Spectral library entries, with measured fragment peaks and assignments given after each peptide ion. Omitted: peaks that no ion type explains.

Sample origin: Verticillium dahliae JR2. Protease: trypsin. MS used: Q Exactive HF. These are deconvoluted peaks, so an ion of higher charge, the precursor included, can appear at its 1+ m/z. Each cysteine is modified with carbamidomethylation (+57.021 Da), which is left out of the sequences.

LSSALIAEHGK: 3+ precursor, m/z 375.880
84.045	2	E-H2O immonium
84.081	7	K-NH3 immonium
86.097	100	L/I immonium
110.072	8	H immonium
129.102	7	y1-H2O
130.086	6	y1-NH3
131.081	7	int SA-CO
147.076	5	int SS-CO
147.113	10	y1
157.061	8	int SS-H2O
157.133	6	int AL-CO
159.076	6	int SA
173.128	14	a2
175.071	5	int SS
183.112	2	b2-H2O
185.128	2	int AL
195.087	4	int HG
199.180	7	int LI-CO
201.124	9	b2
204.134	6	y2
227.175	1	int LI
228.098	19	int SSA-H2O
246.108	12	int SSA
254.148	1	int SAL-H2O
267.107	2	int EH
272.159	5	int SAL
331.195	4	a4
338.145	5	int AEH
341.192	22	y3
359.192	7	b4
395.167	2	int AEHG
451.225	6	int IAEH
470.234	6	y4
523.260	1	y5-H2O
541.272	29	y5
654.357	23	y6
767.438	10	y7
838.475	2	y8
ID confidence: high, 99%

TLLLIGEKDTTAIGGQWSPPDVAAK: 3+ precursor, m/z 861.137
186.087	4	int GQ
187.144	15	a2
199.180	3	int LL-CO
215.139	22	b2
218.150	4	y2
227.176	3	int LL
243.109	6	int GGQ
274.119	3	int WS
289.187	8	y3
310.139	5	int PPD
310.212	3	b3-H2O
328.223	31	b3
356.193	2	int IGGQ
388.256	8	y4
409.209	6	int PPDV
413.311	3	a4
423.299	5	b4-H2O
441.307	19	b4
480.249	6	int PPDVA
536.382	2	b5-H2O
551.283	6	int PPDVAA
554.393	6	b5
569.290	5	y11-H2O 2+
600.336	11	y6
679.373	5	y7-H2O
697.388	100	y7
784.420	59	y8
970.499	32	y9
1080.550	3	y10-H2O
1081.532	3	y10-NH3
1167.659	4	b11-H2O
1185.666	2	b11
1212.600	17	y12
1256.705	13	b12
1369.787	5	b13
ID confidence: high, 99%

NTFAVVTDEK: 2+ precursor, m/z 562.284
84.045	14	E-H2O immonium
84.081	29	K-NH3 immonium
87.056	14	a1
88.040	20	D immonium
102.056	11	E immonium
120.081	100	F immonium
129.102	68	y1-H2O
130.087	16	y1-NH3
143.118	7	int AV-CO
147.113	28	y1
171.113	11	int AV
173.128	22	int VT-CO
183.113	7	int VT-H2O
188.103	83	a2
191.117	6	int FA-CO
198.088	22	b2-H2O
199.072	7	b2-NH3
201.124	22	int VT
216.098	77	b2
219.113	22	int FA
221.128	19	int TF-CO
249.122	7	int TF
258.144	35	y2-H2O
276.155	37	y2
318.181	14	int FAV
345.155	23	b3-H2O
346.126	7	int TDE
363.164	21	b3
391.183	31	y3
416.193	6	b4-H2O
434.203	12	b4
492.231	61	y4
591.299	58	y5
690.366	59	y6
761.404	94	y7
908.474	79	y8
ID confidence: high, 99%

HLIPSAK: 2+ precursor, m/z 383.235
70.066	15	P immonium
84.081	32	K-NH3 immonium
86.097	8	L/I immonium
110.072	100	H immonium
129.102	48	y1-H2O
130.086	33	y1-NH3
147.113	39	y1
183.149	1	int IP-CO
185.092	2	int PS
200.140	5	y2-H2O
211.143	3	int IP
218.150	17	y2
223.155	51	a2
227.175	2	int LI
238.118	3	int PSA-H2O
251.150	77	b2
256.128	5	int PSA
305.182	6	y3
346.223	46	b3-H2O
364.234	49	b3
402.235	67	y4
515.318	22	y5
530.308	7	b5-H2O
548.315	5	b5
601.343	2	b6-H2O
619.353	2	b6
628.405	11	y6
765.461	44	precursor
ID confidence: high, 99%

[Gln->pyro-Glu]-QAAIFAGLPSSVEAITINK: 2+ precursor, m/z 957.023
185.092	1	int PS
191.117	1	int FA-CO
219.113	3	int FA
226.119	2	a3
242.149	1	int AGL
243.144	1	y2-H2O
244.129	2	y2-NH3
254.113	3	b3
261.156	12	y2
276.134	18	int FAG
329.182	1	int TIN
332.199	1	int AIF
339.203	55	a4
367.197	84	b4
371.192	3	int PSSV
374.237	3	y3
389.218	4	int IFAG
475.288	23	y4
486.271	8	a5
500.233	6	int PSSVE
514.266	54	b5
571.272	14	int PSSVEA
585.303	34	b6
588.371	5	y5
614.329	2	a7
642.325	43	b7
656.363	2	y13-NH3 2+
659.410	7	y6
755.409	2	b8
788.453	5	y7
887.522	2	y8
974.555	3	y9
1008.524	1	b11-H2O
1061.583	2	y10
1140.629	3	y11-H2O
1141.617	2	y11-NH3
1158.636	100	y11
1271.725	4	y12
1328.743	23	y13
1399.780	14	y14
1546.843	5	y15
ID confidence: high, 99%